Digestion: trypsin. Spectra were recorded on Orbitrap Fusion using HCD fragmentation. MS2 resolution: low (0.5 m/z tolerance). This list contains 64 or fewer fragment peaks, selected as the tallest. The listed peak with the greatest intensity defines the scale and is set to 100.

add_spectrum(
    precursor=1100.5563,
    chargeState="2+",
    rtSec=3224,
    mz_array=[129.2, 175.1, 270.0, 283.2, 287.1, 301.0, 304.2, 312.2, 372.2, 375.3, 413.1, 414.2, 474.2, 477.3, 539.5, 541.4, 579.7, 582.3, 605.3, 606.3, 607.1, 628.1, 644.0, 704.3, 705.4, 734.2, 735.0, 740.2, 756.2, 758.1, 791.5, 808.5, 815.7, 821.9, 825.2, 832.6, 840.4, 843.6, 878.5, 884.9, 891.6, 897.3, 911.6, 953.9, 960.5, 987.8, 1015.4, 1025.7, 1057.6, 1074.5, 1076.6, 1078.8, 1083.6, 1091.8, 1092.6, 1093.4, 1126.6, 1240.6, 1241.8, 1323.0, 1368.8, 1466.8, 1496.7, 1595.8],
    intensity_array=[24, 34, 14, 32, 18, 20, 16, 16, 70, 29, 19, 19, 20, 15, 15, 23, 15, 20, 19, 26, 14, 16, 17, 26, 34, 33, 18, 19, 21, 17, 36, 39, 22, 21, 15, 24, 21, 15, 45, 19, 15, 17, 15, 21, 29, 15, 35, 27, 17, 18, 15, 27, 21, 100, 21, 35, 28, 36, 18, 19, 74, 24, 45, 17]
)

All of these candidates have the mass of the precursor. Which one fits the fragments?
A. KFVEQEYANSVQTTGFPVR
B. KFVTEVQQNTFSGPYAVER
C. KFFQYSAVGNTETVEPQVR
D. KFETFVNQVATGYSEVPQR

B, i.e. KFVTEVQQNTFSGPYAVER. Matched ions (b and y): 3 for A, 21 for B, 3 for C and 5 for D.

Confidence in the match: confident, 99%
Annotated peaks: 1091.8 precursor-H2O++, 1368.8 y12, 1496.7 y13, 878.5 y8, 791.5 y7, 1240.6 y11, 705.4 b12++, 175.1 y1, 734.2 y6, 960.5 b8, 375.3 b3, 1126.6 y10, 1025.7 y9, 704.3 b6, 832.6 b7, 1466.8 b13, 474.2 y4, 605.3 b5, 1323.0 b11, 1241.8 y11 iso1, 1074.5 b9, 1057.6 b9-NH3, 1595.8 y14, 304.2 y2